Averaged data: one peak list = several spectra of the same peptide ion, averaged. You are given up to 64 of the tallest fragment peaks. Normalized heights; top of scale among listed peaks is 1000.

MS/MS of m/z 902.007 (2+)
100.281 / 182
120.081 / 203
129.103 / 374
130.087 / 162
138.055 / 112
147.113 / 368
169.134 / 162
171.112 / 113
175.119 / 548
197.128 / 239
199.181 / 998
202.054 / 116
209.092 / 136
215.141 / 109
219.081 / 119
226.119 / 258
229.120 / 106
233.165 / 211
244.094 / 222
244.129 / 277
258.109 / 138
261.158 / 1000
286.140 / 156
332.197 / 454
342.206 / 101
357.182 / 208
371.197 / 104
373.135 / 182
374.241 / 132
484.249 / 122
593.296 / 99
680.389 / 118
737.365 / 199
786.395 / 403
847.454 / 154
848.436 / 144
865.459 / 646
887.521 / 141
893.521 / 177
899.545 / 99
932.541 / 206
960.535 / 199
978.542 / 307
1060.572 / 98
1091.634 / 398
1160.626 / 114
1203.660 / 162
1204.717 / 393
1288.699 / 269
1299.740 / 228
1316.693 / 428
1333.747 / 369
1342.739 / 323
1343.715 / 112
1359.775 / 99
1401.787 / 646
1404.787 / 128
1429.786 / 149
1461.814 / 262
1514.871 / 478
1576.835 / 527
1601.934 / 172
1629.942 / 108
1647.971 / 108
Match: IIDGAELLIPMAGLINK + a sodium ion in place of a proton (+21.982 Da) (site open) (confidence 99%)
From protein: Valine--tRNA ligase (valS, P07118) | Protein positions: 869-885 | Taxon: Escherichia coli
Ions assigned: 865.459 -> y8 | 978.542 -> y9 | 1091.634 -> y10 | 1204.717 -> y11 | 1333.747 -> y12 | 1404.787 -> y13 | 1461.814 -> y14 | 1576.835 -> y15 | 342.206 -> b3 | 848.436 -> y8-NH3 | 199.181 -> a2 | 244.094 -> internal DGA | 258.109 -> internal GAE | 286.140 -> internal IDG | 357.182 -> internal IDGA | 371.197 -> internal GAEL | 373.135 -> internal DGAE

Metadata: Taxon: Escherichia coli. Fragmented using HCD.